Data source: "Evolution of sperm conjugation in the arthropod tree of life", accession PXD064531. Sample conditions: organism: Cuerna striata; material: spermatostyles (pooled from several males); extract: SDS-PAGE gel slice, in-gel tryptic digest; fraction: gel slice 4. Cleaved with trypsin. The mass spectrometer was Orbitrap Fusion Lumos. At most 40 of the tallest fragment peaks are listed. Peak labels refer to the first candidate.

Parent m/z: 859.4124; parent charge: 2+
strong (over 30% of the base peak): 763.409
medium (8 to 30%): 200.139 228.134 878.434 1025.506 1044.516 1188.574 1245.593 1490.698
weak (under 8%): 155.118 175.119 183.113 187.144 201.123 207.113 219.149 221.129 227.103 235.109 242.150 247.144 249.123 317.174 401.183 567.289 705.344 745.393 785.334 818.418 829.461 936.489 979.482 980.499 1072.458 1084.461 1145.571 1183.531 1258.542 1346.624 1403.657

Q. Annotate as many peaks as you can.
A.
m/z 175.119: y1
m/z 183.113: IS-H2O internal
m/z 200.139: a2
m/z 201.123: IS internal
m/z 207.113: SF-CO internal
m/z 228.134: b2
m/z 235.109: SF internal
m/z 567.289: y5
m/z 745.393: y7-H2O
m/z 763.409: y7
m/z 878.434: y8
m/z 1025.506: y9
m/z 1188.574: y10
m/z 1245.593: y11
m/z 1346.624: y12
m/z 1403.657: y13
m/z 1490.698: y14

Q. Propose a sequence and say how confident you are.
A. NISGTGYFDPVTGSFR, probability 0.99